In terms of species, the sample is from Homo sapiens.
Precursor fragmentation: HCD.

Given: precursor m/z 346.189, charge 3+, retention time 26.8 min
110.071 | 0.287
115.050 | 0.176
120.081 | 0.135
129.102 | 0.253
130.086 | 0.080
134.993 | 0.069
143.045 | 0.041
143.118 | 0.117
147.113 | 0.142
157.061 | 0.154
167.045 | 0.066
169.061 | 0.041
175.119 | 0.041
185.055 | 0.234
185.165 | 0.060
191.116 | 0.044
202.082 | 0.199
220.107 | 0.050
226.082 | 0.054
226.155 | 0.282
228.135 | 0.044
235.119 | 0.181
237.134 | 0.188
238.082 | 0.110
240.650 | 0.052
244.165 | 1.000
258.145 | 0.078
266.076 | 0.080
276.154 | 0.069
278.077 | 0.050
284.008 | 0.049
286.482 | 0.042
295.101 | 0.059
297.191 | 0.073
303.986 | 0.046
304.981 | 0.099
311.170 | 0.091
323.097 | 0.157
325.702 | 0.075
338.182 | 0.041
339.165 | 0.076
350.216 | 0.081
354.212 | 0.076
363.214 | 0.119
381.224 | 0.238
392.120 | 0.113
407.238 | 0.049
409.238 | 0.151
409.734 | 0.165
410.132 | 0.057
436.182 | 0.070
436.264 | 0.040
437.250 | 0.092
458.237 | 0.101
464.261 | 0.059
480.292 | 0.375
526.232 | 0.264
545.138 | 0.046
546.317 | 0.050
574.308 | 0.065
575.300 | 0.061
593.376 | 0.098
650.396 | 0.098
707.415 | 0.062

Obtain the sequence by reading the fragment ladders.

The precursor appears at m/z 346.189 with charge 3+; its neutral mass is 1035.545 Da.

y ions, from the C-terminus, starting at water plus a proton (19.018):
y1 147.113: +128.095 = K
y2 244.165: +97.052 = P
y3 381.224: +137.059 = H
y4 480.292: +99.068 = V
y5 593.376: +113.084 = L/I
y6 650.396: +57.020 = G
y7 707.415: +57.019 = G
Beyond the last y ion, up to the whole peptide (MH+): 329.14 = a gap of unknown composition

So far the sequence reads <gap 329.14>GGLVHPK, with masses in place of the unread parts. Read L as L or I.

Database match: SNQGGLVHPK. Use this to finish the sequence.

SNQ weighs 329.134, for the gap of 329.14.
Whole peptide: calculated 1035.546 Da, measured 1035.545.

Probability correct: 0.99
Fragment assignments: immonium H = 110.071; GG internal = 115.050; y(1)-H2O = 129.102; y(1)-NH3 = 130.086; y(1) = 147.113; b(2)-NH3 = 185.055; y(3)++ = 191.116; b(2) = 202.082; y(2)-H2O = 226.155; GGL internal = 228.135; HP internal = 235.119; VH internal = 237.134; y(4)++ = 240.650; y(2) = 244.165; y(5)++ = 297.191; y(6)++ = 325.702; LVH internal = 350.216; y(7)++ = 354.212; y(3)-H2O = 363.214; y(3) = 381.224; GLVH internal = 407.238; y(4) = 480.292; y(5) = 593.376; y(6) = 650.396; y(7) = 707.415